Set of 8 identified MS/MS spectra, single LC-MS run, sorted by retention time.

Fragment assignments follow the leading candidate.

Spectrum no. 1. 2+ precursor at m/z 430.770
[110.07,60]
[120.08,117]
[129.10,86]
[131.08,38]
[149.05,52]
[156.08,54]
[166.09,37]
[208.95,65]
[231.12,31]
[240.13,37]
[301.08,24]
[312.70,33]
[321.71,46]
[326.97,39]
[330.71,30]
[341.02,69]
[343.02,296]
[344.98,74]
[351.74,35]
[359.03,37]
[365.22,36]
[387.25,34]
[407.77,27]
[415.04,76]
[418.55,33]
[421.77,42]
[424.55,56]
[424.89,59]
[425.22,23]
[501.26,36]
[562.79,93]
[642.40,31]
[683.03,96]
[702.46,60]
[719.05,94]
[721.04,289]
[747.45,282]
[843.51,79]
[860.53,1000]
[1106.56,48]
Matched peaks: a2 at 131.08, b6-H2O²⁺ at 312.70, b6²⁺ at 321.71, y6²⁺ at 351.74, b7²⁺ at 365.22, y7²⁺ at 387.25, prec-H2O²⁺ at 421.77, b6 at 642.40, y6 at 702.46, prec at 860.53
Leading candidate: SAKRKASL, probability 0.90
Mods: none | Monoisotopic mass: 859.5240 Da | Cleavages seen: 4 of 7 | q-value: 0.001 | Protein: Rho GTPase-activating protein 35 (ARHGAP35, Q9NRY4) | Neutral mass: 859.525 Da

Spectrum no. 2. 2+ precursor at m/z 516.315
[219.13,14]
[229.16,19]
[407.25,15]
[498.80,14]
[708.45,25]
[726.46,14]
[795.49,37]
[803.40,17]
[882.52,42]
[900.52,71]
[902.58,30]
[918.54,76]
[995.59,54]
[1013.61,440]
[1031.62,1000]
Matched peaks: y2 at 219.13, b7²⁺ at 407.25, b6-H2O at 708.45, b6 at 726.46, b7-H2O at 795.49, b8-H2O at 882.52, b8 at 900.52, y8 at 902.58, prec at 1031.62
Leading candidate: EAKRKISSL, probability 0.90
Mods: none | Monoisotopic mass: 1030.6135 Da | Cleavages seen: 4 of 8 | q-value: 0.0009 | Protein: Protein FAM50A (FAM50A, Q14320) | Neutral mass: 1030.615 Da

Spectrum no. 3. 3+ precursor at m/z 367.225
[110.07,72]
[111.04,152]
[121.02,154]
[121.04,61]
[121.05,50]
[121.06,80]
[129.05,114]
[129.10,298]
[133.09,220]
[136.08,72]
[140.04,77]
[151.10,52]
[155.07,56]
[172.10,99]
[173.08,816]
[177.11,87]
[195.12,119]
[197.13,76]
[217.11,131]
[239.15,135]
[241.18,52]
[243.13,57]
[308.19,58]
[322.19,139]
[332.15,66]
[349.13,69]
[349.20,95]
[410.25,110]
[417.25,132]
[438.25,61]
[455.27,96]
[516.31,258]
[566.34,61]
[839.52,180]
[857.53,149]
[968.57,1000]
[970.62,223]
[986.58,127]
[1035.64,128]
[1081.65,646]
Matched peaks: b2 at 243.13, y3 at 417.25, b4-H2O at 438.25, y4 at 516.31, b5-H2O at 566.34, b7 at 839.52, y7 at 857.53, b8 at 968.57, y8 at 970.62
Leading candidate: ELRGKVREL, probability 0.99
Mods: none | Monoisotopic mass: 1098.6509 Da | Cleavages seen: 6 of 8 | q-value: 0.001 | Protein: NAD-dependent protein deacetylase sirtuin-7 (SIRT7, Q9NRC8) | Neutral mass: 1098.653 Da

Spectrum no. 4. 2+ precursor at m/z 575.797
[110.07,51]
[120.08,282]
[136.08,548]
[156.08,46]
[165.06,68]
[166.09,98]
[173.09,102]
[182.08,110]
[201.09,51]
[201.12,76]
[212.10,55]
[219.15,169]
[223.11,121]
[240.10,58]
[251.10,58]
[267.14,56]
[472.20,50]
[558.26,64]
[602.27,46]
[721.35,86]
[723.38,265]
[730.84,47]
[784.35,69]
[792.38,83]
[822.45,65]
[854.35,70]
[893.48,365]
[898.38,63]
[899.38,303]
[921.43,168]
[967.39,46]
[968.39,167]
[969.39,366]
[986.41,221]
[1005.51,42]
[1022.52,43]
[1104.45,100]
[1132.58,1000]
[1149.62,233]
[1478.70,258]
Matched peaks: imm F at 120.08, y1 at 166.09, b2-H2O at 240.10, y2 at 267.14, y6 at 723.38, y7 at 822.45, y8 at 893.48, y9-NH3 at 1005.51, y9 at 1022.52
Leading candidate: QEAVARQTTF, probability 0.95
Mods: none | Monoisotopic mass: 1149.5778 Da | Cleavages seen: 6 of 9 | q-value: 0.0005 | Protein: Oxysterol-binding protein-related protein 5 (OSBPL5, Q9H0X9) | Neutral mass: 1149.579 Da

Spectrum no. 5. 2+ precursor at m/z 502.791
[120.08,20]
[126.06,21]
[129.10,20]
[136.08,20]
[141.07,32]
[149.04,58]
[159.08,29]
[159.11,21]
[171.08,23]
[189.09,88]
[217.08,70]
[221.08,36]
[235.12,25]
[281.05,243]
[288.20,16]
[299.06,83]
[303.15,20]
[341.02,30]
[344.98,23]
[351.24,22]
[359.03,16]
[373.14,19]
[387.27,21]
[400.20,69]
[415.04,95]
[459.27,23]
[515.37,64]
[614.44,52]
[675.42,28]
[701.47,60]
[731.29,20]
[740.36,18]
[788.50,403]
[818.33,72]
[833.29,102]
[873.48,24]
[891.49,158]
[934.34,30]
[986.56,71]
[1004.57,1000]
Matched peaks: a2 at 189.09, b2 at 217.08, y2 at 288.20, y6²⁺ at 351.24, b4-H2O at 373.14, y3 at 387.27, y8²⁺ at 459.27, y4 at 515.37, y5 at 614.44, y6 at 701.47, y7 at 788.50, b8 at 873.48, prec at 1004.57
Leading candidate: SESSVKVRL, probability 0.99
Mods: none | Monoisotopic mass: 1003.5662 Da | Cleavages seen: 8 of 8 | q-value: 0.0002 | Protein: Armadillo repeat-containing protein 8 (ARMC8, Q8IUR7) | Neutral mass: 1003.567 Da

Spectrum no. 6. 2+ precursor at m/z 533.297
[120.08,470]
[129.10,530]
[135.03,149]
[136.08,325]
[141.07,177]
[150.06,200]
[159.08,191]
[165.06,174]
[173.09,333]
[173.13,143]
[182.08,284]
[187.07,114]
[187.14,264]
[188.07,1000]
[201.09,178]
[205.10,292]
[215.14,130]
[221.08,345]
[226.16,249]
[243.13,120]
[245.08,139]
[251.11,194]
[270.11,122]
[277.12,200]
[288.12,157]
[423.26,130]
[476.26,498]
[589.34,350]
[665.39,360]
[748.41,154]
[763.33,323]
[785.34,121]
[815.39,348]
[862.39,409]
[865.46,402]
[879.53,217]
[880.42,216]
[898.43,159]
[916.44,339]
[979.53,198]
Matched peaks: imm Y at 136.08, a2 at 159.08, y1 at 182.08, b2 at 187.07, b3-H2O at 270.11, b3 at 288.12, y3 at 423.26, y5 at 665.39, y7 at 879.53
Leading candidate: GETIIELKY, probability 0.99
Mods: none | Monoisotopic mass: 1064.5754 Da | Cleavages seen: 5 of 8 | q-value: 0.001 | Protein: Leukocyte surface antigen CD47 (CD47, Q08722) | Neutral mass: 1064.579 Da

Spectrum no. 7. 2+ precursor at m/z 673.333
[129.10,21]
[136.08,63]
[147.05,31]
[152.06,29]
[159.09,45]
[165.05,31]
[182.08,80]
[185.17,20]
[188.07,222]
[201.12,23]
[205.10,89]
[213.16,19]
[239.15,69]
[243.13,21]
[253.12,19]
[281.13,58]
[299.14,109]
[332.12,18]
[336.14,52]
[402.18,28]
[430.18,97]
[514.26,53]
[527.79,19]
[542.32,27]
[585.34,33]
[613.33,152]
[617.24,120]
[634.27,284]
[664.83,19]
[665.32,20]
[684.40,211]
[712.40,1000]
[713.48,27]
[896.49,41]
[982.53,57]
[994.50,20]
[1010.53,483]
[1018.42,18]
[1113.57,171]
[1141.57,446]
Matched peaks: imm W at 159.09, y1 at 205.10, internal-PSN-H2O at 281.13, internal-PSN at 299.14, y2 at 336.14, internal-PSNM at 430.18, b4 at 514.26, a5 at 585.34, b5 at 613.33, y5-NH3 at 617.24, y5 at 634.27, prec-NH3²⁺ at 664.83, a6 at 684.40, b6 at 712.40, b8 at 896.49, a9 at 982.53, b9 at 1010.53, a10 at 1113.57, b10 at 1141.57
Leading candidate: REVEVVPSNMW, probability 0.99
Mods: none | Monoisotopic mass: 1344.6496 Da | Cleavages seen: 6 of 10 | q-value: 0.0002 | Protein: Golgi reassembly-stacking protein 1 (GORASP1, Q9BQQ3) | Neutral mass: 1344.651 Da

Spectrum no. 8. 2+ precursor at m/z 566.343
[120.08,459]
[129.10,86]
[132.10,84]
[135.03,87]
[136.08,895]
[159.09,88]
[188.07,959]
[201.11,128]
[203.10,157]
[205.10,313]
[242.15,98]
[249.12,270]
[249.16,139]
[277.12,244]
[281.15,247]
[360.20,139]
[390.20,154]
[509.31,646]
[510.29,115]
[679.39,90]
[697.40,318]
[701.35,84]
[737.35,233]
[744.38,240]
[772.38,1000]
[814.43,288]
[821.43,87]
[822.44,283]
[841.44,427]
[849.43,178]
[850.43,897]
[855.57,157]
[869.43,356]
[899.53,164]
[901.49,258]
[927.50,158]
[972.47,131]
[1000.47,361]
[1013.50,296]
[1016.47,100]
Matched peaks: imm F at 120.08, y1 at 132.10, y2-H2O at 242.15, a2 at 249.12, b2 at 277.12, b3 at 390.20, y7 at 855.57
Leading candidate: FELLLQKQL, probability 0.90
Mods: none | Monoisotopic mass: 1130.6699 Da | Cleavages seen: 3 of 8 | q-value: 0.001 | Protein: Growth arrest-specific protein 7 (GAS7, O60861) | Neutral mass: 1130.671 Da

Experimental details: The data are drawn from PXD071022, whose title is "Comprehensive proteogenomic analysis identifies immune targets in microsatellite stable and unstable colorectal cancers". Species: Homo sapiens. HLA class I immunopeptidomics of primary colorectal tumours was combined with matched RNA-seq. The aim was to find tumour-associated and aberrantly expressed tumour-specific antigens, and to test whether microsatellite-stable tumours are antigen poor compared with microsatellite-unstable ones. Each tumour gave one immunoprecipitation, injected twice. The sample: material: primary tumor tissue (colon); clinical group: colorectal signet ring cell carcinoma; extract: HLA class I peptides (W6/32 immunoprecipitation). The experiment did not involve protease digestion of the sample. Source instrument: Orbitrap Ascend.